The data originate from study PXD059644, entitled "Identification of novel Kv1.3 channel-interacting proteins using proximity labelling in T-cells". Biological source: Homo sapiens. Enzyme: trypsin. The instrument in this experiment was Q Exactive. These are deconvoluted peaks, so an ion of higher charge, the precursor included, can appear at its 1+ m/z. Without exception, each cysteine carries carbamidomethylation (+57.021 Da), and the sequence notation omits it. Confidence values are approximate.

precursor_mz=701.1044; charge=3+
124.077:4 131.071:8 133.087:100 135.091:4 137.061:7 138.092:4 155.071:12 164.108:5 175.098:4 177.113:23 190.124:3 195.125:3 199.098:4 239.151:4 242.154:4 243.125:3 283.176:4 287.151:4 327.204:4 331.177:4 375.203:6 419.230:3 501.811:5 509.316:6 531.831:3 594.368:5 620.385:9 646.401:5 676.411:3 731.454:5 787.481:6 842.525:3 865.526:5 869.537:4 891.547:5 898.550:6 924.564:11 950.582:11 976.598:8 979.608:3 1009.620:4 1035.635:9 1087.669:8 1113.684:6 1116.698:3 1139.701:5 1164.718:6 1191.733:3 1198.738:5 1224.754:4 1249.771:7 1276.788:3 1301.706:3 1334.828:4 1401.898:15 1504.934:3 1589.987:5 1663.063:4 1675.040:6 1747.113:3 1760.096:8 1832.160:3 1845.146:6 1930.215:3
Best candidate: LFNKAKVNVNLLIFLLNK
Chance of being right: 60%
Alternatives: something unlisted, probability 40%
Precursor neutral mass: 2100.291 Da
Ions assigned:
b3 375.203
y9 1087.669